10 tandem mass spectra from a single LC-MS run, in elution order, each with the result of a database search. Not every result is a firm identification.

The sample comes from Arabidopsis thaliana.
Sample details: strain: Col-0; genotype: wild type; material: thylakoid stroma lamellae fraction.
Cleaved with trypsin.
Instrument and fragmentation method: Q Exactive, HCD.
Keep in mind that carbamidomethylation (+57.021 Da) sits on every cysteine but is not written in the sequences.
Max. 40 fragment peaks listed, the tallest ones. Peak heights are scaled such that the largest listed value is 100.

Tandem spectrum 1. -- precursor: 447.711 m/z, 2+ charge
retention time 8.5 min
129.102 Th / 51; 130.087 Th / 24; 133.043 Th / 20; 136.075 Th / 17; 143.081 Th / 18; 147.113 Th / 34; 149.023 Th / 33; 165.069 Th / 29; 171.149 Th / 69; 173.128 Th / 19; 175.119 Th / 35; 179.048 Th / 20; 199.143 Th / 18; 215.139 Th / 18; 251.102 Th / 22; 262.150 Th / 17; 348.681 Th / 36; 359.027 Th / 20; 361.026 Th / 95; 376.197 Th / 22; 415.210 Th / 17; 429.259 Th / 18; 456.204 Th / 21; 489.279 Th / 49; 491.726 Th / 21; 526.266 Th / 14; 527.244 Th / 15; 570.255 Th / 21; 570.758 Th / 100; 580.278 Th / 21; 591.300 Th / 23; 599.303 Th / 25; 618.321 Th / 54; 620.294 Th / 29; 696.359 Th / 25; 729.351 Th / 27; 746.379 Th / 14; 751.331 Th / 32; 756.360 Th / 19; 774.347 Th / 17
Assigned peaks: y1 at 147.113, y5 at 591.300, y6 at 751.331, b2 at 143.081, y1-H2O at 129.102, y1-NH3 at 130.087, imm. C(cam) at 133.043
Possible identities:
1. AACSDLEK via the M+1 peak [0.40]
2. another sequence or form [0.60]

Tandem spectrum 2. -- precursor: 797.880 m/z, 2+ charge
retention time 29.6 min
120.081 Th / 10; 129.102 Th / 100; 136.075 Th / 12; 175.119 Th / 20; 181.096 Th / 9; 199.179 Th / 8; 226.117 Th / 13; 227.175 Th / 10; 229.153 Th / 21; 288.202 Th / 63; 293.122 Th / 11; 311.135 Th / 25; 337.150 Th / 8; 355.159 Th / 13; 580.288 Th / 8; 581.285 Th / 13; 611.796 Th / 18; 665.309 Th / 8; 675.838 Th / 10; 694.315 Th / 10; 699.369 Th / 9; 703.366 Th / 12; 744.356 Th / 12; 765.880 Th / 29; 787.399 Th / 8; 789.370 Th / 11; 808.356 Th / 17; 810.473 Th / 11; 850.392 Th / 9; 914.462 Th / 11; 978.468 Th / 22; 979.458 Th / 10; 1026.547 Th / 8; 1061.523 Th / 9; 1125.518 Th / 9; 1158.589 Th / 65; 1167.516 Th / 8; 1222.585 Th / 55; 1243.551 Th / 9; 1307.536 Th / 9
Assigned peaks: y1 at 175.119, y2 at 288.202, y6 at 694.315, y7 at 808.356, y9 at 978.468, y10 at 1125.518, y11 at 1222.585, y11^2 at 611.796, y12^2 at 675.838, b7 at 787.399, b12 at 1307.536, y7-CH4SO at 744.356, y9-CH4SO at 914.462, y11-CH4SO at 1158.589, b3-H2O at 355.159, b12-CH4SO at 1243.551, prec-CH4SO^2 at 765.880, prec-NH3^2 at 789.370, imm. F at 120.081
Possible identities:
1. T[Formyl]DKPFGINGSM[Oxidation]DLR [0.45]
2. [Formyl]-TDKPFGINGSM[Oxidation]DLR [0.40]
3. another sequence or form [0.15]
The site of the modification is ambiguous.

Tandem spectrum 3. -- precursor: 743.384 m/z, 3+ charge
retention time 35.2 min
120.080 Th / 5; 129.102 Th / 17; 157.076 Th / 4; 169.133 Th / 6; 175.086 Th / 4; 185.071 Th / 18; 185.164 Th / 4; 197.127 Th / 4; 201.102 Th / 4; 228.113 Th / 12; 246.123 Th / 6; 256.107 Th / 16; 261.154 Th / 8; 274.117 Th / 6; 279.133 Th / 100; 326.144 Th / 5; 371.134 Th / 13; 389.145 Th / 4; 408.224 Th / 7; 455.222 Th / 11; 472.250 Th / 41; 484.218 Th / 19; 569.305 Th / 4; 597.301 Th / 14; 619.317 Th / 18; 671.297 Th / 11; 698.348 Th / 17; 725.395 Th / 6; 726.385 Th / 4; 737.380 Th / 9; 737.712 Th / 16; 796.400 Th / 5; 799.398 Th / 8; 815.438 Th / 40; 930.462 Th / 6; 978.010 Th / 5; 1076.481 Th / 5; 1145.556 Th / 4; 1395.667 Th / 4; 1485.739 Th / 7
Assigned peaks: y2 at 261.154, y4 at 472.250, y5 at 619.317, y7 at 815.438, y7^2 at 408.224, y8 at 930.462, y10 at 1145.556, y14 at 1485.739, y18^2 at 978.010, b2 at 274.117, b3 at 389.145, y1-H2O at 129.102, y4-NH3 at 455.222, y4-NH3^2 at 228.113, b2-H2O at 256.107, b3-H2O at 371.134, b4-H2O at 484.218, b5-H2O at 597.301, b6-H2O at 725.395, b6-NH3 at 726.385, b13-H2O^2 at 698.348, b15-H2O^2 at 796.400, a1 at 175.086, a2 at 246.123, prec-H2O^3 at 737.380, prec-NH3^3 at 737.712, int PV-CO at 169.133, int PV at 197.127, int PNN at 326.144, imm. F at 120.080
Possible identities:
1. W[Oxidation]ADIIKPGSVNTDPVFPNNK [0.40]
2. another sequence or form [0.60]

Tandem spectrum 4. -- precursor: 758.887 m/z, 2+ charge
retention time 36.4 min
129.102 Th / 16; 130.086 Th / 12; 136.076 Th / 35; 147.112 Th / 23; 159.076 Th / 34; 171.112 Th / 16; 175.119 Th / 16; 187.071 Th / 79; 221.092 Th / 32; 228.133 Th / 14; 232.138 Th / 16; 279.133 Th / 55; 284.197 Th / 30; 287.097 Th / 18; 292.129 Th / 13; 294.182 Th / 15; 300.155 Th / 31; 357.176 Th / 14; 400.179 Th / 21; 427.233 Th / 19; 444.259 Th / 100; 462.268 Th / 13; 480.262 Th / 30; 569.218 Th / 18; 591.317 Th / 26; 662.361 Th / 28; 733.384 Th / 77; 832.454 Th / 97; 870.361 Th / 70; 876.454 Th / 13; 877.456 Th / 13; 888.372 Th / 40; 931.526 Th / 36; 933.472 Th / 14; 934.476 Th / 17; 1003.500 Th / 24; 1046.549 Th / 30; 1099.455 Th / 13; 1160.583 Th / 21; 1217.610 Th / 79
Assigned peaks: y1 at 147.112, y3 at 462.268, y4 at 591.317, y6 at 733.384, y7 at 832.454, y8 at 931.526, y9 at 1046.549, y10 at 1160.583, y11 at 1217.610, b2 at 187.071, b3 at 300.155, b4 at 357.176, y1-H2O at 129.102, y1-NH3 at 130.086, y3-H2O at 444.259, b6-NH3 at 569.218, a2 at 159.076, int LG at 171.112, int GND at 287.097, int LGND at 400.179
Possible identities:
1. DALGNDVVAAEW[Oxidation]LK [0.75]
2. another sequence or form [0.25]

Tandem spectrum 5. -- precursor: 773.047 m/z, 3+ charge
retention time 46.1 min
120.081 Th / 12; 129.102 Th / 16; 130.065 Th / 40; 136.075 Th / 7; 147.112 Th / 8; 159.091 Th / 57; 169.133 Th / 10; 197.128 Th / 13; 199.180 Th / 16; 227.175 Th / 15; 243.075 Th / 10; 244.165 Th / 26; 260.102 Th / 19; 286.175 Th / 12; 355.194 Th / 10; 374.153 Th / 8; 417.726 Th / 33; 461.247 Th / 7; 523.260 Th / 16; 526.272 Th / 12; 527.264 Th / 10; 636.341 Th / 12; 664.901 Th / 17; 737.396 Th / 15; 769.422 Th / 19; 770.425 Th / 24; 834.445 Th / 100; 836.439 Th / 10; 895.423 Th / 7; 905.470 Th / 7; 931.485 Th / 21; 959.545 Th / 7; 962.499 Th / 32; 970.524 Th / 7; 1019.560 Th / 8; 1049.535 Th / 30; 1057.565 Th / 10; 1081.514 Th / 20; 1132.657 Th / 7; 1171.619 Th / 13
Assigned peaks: y4 at 523.260, y5 at 636.341, y6 at 737.396, y7 at 834.445, y7^2 at 417.726, y8 at 905.470, y9 at 962.499, y10 at 1049.535, b9 at 895.423, b10 at 1081.514, imm. F at 120.081, imm. W at 159.091
Possible identities:
1. KVTSFAM[Oxidation]GGWWSGAPTLSFNR via the M+1 peak [0.85]
2. another sequence or form [0.15]
Monoisotopic mass: 2315.1157 Da
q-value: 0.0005

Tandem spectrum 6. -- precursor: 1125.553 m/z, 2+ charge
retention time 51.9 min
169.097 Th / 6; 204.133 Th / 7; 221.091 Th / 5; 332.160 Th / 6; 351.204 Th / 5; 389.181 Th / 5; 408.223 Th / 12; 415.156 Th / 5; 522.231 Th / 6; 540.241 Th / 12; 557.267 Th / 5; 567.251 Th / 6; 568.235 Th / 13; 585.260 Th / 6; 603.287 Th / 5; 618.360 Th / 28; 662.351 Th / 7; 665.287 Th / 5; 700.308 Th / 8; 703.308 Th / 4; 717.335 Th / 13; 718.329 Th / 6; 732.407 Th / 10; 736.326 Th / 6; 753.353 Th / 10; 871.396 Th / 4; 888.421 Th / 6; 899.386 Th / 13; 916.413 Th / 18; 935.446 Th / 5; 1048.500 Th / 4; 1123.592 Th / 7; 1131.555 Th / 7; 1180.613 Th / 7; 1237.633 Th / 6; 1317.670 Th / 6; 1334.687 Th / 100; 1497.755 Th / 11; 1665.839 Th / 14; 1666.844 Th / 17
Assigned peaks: y2 at 204.133, y3 at 351.204, y4 at 408.223, y6 at 618.360, y7 at 732.407, y10 at 1123.592, y11 at 1180.613, y12 at 1237.633, y13 at 1334.687, y14 at 1497.755, y16 at 1665.839, b7 at 585.260, b9 at 753.353, b10 at 916.413, y13-NH3 at 1317.670, b7-H2O at 567.251, b7-NH3 at 568.235, b8-NH3 at 665.287, b9-NH3 at 736.326, b10-NH3 at 899.386, a7 at 557.267, a10 at 888.421, int PA at 169.097, int PAY at 332.160, int AYPG at 389.181, int PFFNP at 603.287, y16 M+1 at 1666.844
Possible identities:
1. GLAGS[Formyl]GNPAYPGGPFFNPLGFGK [0.70]
2. [Formyl]-GLAGSGNPAYPGGPFFNPLGFGK [0.10]
3. another sequence or form [0.20]
The site of the modification is ambiguous.

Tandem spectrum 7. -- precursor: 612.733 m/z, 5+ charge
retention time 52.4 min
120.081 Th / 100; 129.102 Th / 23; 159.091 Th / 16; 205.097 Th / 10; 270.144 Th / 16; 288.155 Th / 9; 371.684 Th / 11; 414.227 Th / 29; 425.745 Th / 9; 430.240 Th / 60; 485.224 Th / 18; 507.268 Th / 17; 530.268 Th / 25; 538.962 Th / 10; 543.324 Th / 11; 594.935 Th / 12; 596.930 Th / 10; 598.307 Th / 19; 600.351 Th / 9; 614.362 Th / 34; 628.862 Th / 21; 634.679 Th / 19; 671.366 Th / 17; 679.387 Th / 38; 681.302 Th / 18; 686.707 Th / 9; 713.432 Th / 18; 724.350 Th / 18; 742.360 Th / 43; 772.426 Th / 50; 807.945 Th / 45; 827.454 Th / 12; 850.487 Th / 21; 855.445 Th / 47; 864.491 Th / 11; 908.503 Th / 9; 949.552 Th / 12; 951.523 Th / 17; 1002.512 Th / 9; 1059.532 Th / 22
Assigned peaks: y4 at 430.240, y5 at 543.324, y6 at 614.362, y7 at 713.432, y8 at 850.487, y8^2 at 425.745, y9 at 949.552, y11^2 at 600.351, y12^2 at 628.862, y13^2 at 679.387, y14^2 at 772.426, y15^2 at 807.945, y15^3 at 538.962, y16^2 at 864.491, y18^2 at 951.523, y18^3 at 634.679, y20^3 at 686.707, b4 at 485.224, b5 at 598.307, b7 at 742.360, b7^2 at 371.684, b8 at 855.445, b9 at 1002.512, b10 at 1059.532, b10^2 at 530.268, b7-H2O at 724.350, a8 at 827.454, int FG at 205.097, int SSL-H2O at 270.144, int SSL at 288.155, imm. F at 120.081, imm. W at 159.091
Possible identities:
1. LN[Ammonia-loss]HHLSGLFGVSSLAWTGHLVHVAIPASR [0.70]
2. another sequence or form [0.30]

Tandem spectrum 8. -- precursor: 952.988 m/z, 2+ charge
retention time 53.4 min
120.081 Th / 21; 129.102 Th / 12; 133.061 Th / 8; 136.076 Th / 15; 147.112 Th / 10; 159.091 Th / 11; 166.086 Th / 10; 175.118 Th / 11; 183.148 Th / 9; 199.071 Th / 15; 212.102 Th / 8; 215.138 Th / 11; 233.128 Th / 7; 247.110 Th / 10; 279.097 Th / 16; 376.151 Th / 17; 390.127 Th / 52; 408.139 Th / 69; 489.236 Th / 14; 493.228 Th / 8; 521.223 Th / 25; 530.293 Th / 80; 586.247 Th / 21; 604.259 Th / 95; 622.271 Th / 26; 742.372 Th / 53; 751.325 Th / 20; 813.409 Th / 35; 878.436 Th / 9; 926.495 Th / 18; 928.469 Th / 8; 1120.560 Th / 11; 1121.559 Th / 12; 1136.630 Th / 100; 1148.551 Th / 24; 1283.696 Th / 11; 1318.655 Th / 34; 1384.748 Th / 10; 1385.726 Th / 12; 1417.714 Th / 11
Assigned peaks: y1 at 147.112, y5 at 530.293, y7 at 742.372, y8 at 813.409, y9 at 926.495, y11 at 1136.630, y12 at 1283.696, y13 at 1384.748, b2 at 279.097, b3 at 408.139, b4 at 521.223, b5 at 622.271, y1-H2O at 129.102, b3-H2O at 390.127, b5-H2O at 604.259, b6-H2O at 751.325, a4 at 493.228, int IT at 215.138, imm. F at 120.081, imm. Y at 136.076
Possible identities:
1. [Formyl]-YSEITFPILAPDPATNK [0.55]
2. YS[Formyl]EITFPILAPDPATNK [0.35]
The site of the modification is ambiguous.

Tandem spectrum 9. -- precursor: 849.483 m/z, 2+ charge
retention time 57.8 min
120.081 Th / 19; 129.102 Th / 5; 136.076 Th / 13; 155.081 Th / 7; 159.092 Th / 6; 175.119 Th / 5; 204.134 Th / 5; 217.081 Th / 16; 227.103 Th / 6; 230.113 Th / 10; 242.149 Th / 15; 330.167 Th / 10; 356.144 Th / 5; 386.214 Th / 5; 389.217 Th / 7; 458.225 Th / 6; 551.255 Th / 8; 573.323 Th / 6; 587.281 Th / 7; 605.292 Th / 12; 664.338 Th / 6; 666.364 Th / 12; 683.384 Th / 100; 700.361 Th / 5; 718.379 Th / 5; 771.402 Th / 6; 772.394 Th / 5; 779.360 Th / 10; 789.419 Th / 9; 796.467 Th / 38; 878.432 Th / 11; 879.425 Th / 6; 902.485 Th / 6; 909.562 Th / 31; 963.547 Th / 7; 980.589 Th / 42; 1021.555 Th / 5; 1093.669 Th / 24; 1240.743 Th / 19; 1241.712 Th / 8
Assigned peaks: y2 at 230.113, y3 at 386.214, y6 at 683.384, y7 at 796.467, y8 at 909.562, y9 at 980.589, y10 at 1093.669, y11 at 1240.743, b2 at 217.081, b3 at 330.167, b4 at 458.225, b5 at 605.292, b6 at 718.379, b7 at 789.419, y6-NH3 at 666.364, b5-H2O at 587.281, b6-H2O at 700.361, b7-H2O at 771.402, b7-NH3 at 772.394, int LQ at 242.149, int LQF at 389.217, imm. F at 120.081
Possible identities:
1. SELQFLALLPSLRPN [0.99]
Monoisotopic mass: 1696.9512 Da
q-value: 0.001
Source protein: NAD(P)H-quinone oxidoreductase subunit N, chloroplastic (ndhN, Q9LVM2)
Specificity: one end was not made by the enzyme

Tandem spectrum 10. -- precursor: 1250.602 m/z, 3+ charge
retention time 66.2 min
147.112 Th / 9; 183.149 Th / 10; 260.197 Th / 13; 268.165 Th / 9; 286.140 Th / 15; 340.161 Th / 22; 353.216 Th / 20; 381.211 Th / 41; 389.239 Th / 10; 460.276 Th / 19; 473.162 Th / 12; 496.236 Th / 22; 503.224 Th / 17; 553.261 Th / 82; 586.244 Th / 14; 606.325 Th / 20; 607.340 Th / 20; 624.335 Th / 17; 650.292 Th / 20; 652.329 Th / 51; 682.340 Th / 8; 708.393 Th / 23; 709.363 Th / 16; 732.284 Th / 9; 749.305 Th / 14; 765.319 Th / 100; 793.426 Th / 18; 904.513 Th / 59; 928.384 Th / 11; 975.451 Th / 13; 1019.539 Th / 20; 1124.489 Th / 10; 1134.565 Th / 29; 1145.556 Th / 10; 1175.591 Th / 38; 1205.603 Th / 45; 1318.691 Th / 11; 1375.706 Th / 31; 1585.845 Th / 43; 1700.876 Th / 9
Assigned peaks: y1 at 147.112, y2 at 260.197, y3 at 389.239, y4 at 460.276, y5 at 607.340, y6 at 708.393, y8 at 904.513, y9 at 1019.539, y10 at 1134.565, y11 at 1205.603, y12 at 1318.691, y13 at 1375.706, y15 at 1585.845, y15^2 at 793.426, y16 at 1700.876, y22^2 at 1175.591, b4 at 381.211, b5 at 496.236, b6 at 553.261, b7 at 652.329, b12 at 1124.489, a4 at 353.216, a7 at 624.335, int PLG at 268.165, int GLD at 286.140, int PGGQ at 340.161, int PGGQY at 503.224, int PGGQYF at 650.292
Possible identities:
1. IN[Ammonia-loss]GLDGVGEGNDLYPGGQYFDPLGLADDPVTFAELK [0.70]
2. another sequence or form [0.30]